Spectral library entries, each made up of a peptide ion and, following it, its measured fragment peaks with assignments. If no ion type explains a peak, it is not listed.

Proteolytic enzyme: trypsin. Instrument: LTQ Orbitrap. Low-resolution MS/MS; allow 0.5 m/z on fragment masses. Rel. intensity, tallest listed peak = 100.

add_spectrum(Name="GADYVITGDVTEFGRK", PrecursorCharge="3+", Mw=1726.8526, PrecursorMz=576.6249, peaks=[(243.94, 6, "b3"), (379.06, 10, "a4"), (407.00, 10, "b4"), (504.93, 43, "y9(2+)"), (507.09, 11, "y4"), (534.13, 20, "y14(3+)"), (555.09, 32, "y10(2+)"), (611.70, 99, "y11(2+)"), (619.12, 10, "b6"), (661.52, 74, "y12(2+)"), (720.10, 15, "b7"), (721.28, 5, "b7 iso1"), (743.05, 36, "y13(2+)"), (800.55, 100, "y14(2+)")])
Probability: 0.99

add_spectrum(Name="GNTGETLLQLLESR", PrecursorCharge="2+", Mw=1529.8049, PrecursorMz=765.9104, peaks=[(262.09, 15, "y2"), (391.19, 64, "y3"), (504.18, 29, "y4"), (617.32, 23, "y5"), (655.15, 14, "b7-H2O"), (656.19, 19, "b7-NH3"), (673.20, 10, "b7"), (680.43, 10, "y12(2+)"), (745.35, 33, "y6"), (746.27, 11, "y6 iso1"), (757.08, 100, "parent-H2O(2+)"), (858.42, 36, "y7"), (859.49, 9, "y7 iso1"), (914.28, 13, "b9"), (1027.23, 18, "b10"), (1028.22, 8, "b10 iso1"), (1072.41, 12, "y9")])
Probability: 0.99